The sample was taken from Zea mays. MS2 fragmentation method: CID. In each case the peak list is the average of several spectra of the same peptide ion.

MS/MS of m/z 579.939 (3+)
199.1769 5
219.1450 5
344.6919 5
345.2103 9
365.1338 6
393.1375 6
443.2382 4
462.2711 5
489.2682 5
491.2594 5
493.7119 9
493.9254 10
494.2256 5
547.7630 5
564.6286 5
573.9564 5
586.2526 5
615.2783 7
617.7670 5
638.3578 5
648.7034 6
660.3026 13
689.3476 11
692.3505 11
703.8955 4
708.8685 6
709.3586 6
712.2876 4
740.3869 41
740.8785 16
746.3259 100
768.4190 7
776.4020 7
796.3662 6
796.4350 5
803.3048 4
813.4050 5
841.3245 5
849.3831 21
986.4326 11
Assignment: FVGDGYIHC(+57.02)EASGIGR (prob. 90%)
Modifications: carbamidomethylation on C9 | Share of listed intensity explained: 43% | Cleavages seen: 6 of 15 | Order taken from the database: F1-V2, G3-D4, G5-I7, E10-A11, S12-R16
Identified fragments: 489.2682 -> y5, 689.3476 -> y7, 849.3831 -> y8, 986.4326 -> y9, 660.3026 -> y12(2+), 746.3259 -> y14(2+), 219.1450 -> a2, 393.1375 -> internal GDGY